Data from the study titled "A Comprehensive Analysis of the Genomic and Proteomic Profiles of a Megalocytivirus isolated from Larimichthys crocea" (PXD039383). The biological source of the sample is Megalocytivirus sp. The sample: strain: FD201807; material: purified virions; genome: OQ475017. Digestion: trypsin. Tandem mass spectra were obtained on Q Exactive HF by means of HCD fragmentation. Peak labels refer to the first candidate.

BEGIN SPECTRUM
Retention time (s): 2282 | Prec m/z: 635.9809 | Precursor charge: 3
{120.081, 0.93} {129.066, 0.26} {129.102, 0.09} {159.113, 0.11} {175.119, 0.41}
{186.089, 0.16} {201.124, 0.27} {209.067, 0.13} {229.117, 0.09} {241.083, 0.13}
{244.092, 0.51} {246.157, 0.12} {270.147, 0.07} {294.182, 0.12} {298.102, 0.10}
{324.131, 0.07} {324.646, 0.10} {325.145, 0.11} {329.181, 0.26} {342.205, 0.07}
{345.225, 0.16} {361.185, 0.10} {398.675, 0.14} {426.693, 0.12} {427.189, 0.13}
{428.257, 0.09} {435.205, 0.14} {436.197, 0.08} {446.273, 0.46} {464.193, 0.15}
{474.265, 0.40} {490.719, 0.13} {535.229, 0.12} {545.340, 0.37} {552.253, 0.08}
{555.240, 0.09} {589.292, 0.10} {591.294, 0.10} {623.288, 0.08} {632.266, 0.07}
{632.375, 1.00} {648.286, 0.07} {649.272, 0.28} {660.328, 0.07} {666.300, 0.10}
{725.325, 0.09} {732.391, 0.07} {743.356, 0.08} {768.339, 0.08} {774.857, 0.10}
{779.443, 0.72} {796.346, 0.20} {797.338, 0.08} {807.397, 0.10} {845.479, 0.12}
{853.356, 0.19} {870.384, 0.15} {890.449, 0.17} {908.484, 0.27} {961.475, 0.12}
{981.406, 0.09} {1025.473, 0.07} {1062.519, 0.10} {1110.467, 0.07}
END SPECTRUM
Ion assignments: Imm-F 120.081, y(1) 175.119, int. AN 186.089, int. VT 201.124, y(2) 246.157, b(6)-H2O^2 324.646, y(3) 345.225, b(7)-NH3^2 398.675, b(8)-H2O^2 426.693, b(8)-NH3^2 427.189, y(4) 446.273, b(4)-NH3 464.193, b(9)-H2O^2 490.719, b(5)-NH3 535.229, y(5) 545.340, b(5) 552.253, b(10)-H2O^2 555.240, y(6) 632.375, b(6)-H2O 648.286, b(6)-NH3 649.272, b(6) 666.300, y(7) 779.443, b(7)-NH3 796.346, b(8)-NH3 853.356, b(8) 870.384, y(8) 908.484, b(10)-NH3 1110.467
Top hit: QTGH[Carbamidomethyl]ANFGQEFSVTVAR (prob. 60%); or [Carbamidomethyl]-QTGHANFGQEFSVTVAR (prob. 10%)
Measured neutral mass: 1904.921 Da